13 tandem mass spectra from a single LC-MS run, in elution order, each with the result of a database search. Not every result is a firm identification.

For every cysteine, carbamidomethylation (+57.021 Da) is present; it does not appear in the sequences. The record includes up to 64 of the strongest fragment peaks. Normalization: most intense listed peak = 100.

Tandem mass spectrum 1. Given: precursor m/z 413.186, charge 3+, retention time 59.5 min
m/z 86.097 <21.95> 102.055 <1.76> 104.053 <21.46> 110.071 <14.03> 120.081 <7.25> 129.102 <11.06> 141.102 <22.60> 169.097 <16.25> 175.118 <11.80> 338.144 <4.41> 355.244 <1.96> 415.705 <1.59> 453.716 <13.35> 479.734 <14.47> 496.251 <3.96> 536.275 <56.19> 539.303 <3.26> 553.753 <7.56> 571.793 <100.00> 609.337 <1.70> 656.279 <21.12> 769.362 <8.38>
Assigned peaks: 175.118: y1 +R, 496.251: y4 +ASY, 656.279: y5 +C, 769.362: y6 +I, 453.716: y7++ +H, 553.753: y9++ +AE, 338.144: AEH internal, 86.097: L/I immonium, 102.055: E immonium, 104.053: M immonium, 110.071: H immonium
Interpretation: MAEHICASYR (prob. 99%)

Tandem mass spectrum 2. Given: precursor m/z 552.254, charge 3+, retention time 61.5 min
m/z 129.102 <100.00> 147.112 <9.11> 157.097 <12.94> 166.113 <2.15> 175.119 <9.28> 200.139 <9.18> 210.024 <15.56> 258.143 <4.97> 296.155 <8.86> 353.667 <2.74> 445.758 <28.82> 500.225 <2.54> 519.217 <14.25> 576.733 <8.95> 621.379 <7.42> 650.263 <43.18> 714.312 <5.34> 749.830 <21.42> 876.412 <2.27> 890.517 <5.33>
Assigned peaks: 175.119: y1 +R, 166.113: y2++ +R, 296.155: y4++ +ME, 353.667: y5++ +D, 519.217: y8++ +SED, 576.733: y9++ +D, 650.263: y10++ +F, 714.312: y11++ +K, 749.830: y12++ +A, 500.225: y12+++, 157.097: b2 +GV, 129.102: a2, 200.139: a3
Interpretation: GVAKFDSEDDMERR (prob. 99%)

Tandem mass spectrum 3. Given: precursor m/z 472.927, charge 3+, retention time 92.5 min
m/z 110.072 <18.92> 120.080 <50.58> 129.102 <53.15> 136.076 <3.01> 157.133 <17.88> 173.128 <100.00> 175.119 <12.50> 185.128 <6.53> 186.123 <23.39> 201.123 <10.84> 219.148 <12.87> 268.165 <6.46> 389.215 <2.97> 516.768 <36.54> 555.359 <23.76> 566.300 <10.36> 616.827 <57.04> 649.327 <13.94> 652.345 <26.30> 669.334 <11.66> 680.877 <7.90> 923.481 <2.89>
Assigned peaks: 175.119: y1 +R, 516.768: y9++, 566.300: y10++ +V, 616.827: y11++ +T, 652.345: y12++ +A, 185.128: b2 +LA, 268.165: b3-H2O, 157.133: a2
Interpretation: LATVSAWATGQRR (prob. 90%)

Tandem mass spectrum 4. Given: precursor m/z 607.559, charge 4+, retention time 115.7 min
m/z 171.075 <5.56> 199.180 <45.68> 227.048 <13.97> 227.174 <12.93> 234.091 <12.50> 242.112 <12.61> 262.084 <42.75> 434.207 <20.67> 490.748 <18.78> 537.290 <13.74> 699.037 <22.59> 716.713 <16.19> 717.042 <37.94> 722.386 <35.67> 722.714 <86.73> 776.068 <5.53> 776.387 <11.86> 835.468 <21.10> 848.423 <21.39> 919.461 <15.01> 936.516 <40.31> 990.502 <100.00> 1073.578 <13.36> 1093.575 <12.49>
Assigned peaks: 722.386: y6, 835.468: y7 +L, 936.516: y8 +T, 1073.578: y9 +H, 537.290: y9++, 699.037: y19+++, 722.714: y20+++ +A, 776.068: y21+++ +C, 262.084: b2 +TC, 234.091: a2, 199.180: LL-CO internal, 227.174: LL internal
Interpretation: TCAASDRTGHALLHTLYQGNLK (prob. 90%)

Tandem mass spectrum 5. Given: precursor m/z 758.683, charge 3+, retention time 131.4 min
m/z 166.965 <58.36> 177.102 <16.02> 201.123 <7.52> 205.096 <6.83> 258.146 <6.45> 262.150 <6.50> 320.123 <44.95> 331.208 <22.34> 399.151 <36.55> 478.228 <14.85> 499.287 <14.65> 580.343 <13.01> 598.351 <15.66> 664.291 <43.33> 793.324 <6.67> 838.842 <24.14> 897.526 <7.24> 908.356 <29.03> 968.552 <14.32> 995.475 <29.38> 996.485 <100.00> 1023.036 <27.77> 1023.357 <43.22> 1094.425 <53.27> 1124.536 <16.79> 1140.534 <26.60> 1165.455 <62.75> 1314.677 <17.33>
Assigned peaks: 262.150: y2 +SR, 478.228: y4 +SE, 664.291: y6 +GE, 793.324: y7 +E, 908.356: y8 +D, 1094.425: y10 +AD, 1165.455: y11 +A, 838.842: y16++, 499.287: b5, 598.351: b6 +V, 996.485: b10, 580.343: b6-H2O, 201.123: TV internal, 399.151: PGDE internal
Interpretation: ATVNLVPGDEIAADDEGESESR (prob. 90%)

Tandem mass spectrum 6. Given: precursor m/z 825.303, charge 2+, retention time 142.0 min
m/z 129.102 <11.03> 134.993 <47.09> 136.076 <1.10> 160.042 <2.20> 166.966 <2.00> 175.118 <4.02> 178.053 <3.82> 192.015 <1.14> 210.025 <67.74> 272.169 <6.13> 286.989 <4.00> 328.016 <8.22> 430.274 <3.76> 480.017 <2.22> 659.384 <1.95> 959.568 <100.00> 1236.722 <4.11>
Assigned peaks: no ion series assigned
Interpretation: no confident match

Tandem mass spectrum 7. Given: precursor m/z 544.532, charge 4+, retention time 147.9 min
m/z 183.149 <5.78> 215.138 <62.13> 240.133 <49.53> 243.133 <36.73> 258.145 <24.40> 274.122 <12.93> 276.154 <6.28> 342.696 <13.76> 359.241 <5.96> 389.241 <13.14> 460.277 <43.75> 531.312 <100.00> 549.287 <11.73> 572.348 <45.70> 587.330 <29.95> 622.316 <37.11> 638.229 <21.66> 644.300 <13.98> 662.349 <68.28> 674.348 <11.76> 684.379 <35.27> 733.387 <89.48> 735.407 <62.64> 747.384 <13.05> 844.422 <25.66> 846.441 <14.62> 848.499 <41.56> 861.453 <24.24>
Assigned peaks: 276.154: y2 +EK, 389.241: y3 +L, 460.277: y4 +A, 531.312: y5 +A, 662.349: y6 +M, 733.387: y7 +A, 861.453: y8 +Q, 258.145: b2 +EK, 622.316: b11++, 844.422: y8-NH3, 240.133: b2-H2O, 644.300: b6-H2O, 549.287: b10-NH3++, 215.138: LE-CO internal, 243.133: LE internal, 274.122: AMA internal
Interpretation: EKGEAFKPLNEAQAMAALEK (prob. 90%)

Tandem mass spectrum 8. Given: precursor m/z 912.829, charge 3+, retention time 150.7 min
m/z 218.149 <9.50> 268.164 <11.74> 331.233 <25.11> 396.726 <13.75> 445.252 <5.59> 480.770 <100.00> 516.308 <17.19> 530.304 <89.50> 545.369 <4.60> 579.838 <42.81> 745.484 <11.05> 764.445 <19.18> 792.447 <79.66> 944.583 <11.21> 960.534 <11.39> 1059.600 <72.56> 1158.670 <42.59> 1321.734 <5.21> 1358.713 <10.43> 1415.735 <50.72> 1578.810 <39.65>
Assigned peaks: 218.149: y2 +AK, 331.233: y3 +L, 545.369: y5 +TI, 745.484: y7 +SL, 944.583: y9 +AQ, 1358.713: y13, 1415.735: y14 +G, 1578.810: y15 +Y, 792.447: b7, 396.726: b7++, 445.252: b8++ +P, 960.534: b9 +A, 480.770: b9++, 1059.600: b10 +V, 530.304: b10++, 1158.670: b11 +V, 579.838: b11++, 1321.734: b12 +Y, 764.445: a7, 268.164: PAV internal
Interpretation: LRHSANIPAVVYGGNQDAQSLTILAK (prob. 85%); alternatively another sequence or form (prob. 15%)

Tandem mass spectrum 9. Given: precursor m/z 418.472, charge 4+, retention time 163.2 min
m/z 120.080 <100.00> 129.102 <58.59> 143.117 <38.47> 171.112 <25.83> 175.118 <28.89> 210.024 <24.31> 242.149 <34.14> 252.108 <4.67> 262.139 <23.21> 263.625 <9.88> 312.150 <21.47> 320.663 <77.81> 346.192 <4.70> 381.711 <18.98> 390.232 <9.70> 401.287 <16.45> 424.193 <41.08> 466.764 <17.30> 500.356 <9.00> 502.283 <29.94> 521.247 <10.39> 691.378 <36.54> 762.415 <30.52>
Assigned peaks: 262.139: y2 +KD, 390.232: y3 +K, 691.378: y6 +GML, 346.192: y6++, 762.415: y7 +A, 381.711: y7++, 466.764: y9++ +GL, 502.283: y10++ +A, 424.193: b4, 521.247: b5 +P, 143.117: GL-CO internal, 171.112: GL internal, 242.149: AGL internal, 252.108: HN internal, 120.080: F immonium
Interpretation: ATHNPFAGLAGMLKKD (prob. 99%)

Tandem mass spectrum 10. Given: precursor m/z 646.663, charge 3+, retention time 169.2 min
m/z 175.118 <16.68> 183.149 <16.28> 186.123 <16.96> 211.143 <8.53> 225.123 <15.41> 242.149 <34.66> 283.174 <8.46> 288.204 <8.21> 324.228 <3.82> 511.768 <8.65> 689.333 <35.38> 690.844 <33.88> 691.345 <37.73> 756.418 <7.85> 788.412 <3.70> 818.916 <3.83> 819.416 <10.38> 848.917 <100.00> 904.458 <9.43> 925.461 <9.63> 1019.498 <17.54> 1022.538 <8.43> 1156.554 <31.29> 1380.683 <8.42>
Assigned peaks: 175.118: y1 +R, 288.204: y2 +I, 1019.498: y9, 1156.554: y10 +H, 848.917: y15++, 242.149: b2 +IQ, 225.123: b2-NH3
Interpretation: IQPGSWLHDTLGTDEIR (prob. 90%)

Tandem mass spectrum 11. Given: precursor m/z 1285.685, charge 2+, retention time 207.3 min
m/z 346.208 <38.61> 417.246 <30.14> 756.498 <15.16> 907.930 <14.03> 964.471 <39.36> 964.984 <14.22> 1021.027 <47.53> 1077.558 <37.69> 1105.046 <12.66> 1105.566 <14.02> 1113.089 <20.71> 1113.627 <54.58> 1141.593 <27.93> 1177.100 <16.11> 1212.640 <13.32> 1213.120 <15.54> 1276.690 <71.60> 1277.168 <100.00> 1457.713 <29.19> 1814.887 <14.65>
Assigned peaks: 346.208: y4, 417.246: y5 +A, 756.498: y8 +ILL, 1457.713: b12, 1814.887: b15 +LED, 907.930: b15++, 964.471: b16++ +I, 1021.027: b17++ +L, 1077.558: b18++ +L, 1113.089: b19++ +A, 1141.593: b20++ +G, 1177.100: b21++ +A, 1212.640: b22++ +A, 1276.690: precursor-H2O++, 1277.168: precursor-NH3++
Interpretation: EYYHQLIARPADLEDILLAGAAK (prob. 90%)

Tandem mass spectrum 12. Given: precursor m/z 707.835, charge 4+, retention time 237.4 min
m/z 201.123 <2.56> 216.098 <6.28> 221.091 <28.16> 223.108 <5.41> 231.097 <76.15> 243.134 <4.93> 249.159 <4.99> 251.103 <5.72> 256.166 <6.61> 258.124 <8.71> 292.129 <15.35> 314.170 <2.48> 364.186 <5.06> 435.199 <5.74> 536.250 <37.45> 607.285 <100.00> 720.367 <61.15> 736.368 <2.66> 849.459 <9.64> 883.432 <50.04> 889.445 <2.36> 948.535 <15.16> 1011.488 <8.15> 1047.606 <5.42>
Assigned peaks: 435.199: y3 +MER, 536.250: y4 +T, 607.285: y5 +A, 720.367: y6 +I, 883.432: y7 +Y, 1011.488: y8 +Q, 221.091: b2 +GY, 292.129: b3 +A, 201.123: SL internal, 216.098: SQ internal, 243.134: LE internal, 258.124: AW internal, 314.170: LEA internal
Interpretation: GYAWLDTGTHDSLLEASQYIATMER (prob. 90%)

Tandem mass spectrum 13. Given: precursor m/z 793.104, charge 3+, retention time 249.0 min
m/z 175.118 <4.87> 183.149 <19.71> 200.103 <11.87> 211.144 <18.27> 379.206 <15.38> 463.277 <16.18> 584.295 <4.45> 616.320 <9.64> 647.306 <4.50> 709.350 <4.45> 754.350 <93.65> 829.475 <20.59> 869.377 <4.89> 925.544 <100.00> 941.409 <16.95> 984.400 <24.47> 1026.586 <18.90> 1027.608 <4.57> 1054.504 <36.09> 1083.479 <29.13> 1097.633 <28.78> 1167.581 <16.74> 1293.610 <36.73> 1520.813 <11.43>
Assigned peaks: 175.118: y1 +R, 925.544: y9, 463.277: y9++, 1026.586: y10 +T, 1097.633: y11 +A, 941.409: b9, 1054.504: b10 +L, 1167.581: b11 +L
Interpretation: ALGQETDPELLLATPAEVLAVAR (prob. 90%)

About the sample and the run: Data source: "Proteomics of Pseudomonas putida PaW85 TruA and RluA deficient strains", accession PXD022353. Species of origin: Pseudomonas putida KT2440. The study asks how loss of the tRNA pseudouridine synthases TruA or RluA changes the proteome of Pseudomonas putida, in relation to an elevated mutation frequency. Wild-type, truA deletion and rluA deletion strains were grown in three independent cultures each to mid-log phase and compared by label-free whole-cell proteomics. Sample details: strain: PaW85 (KT2440 isogenic); material: whole cells; genotype: rluA deletion; medium: M9 glucose + casamino acids; time: mid-log phase. Proteolysis was carried out with trypsin. The measurements were made on LTQ Orbitrap XL.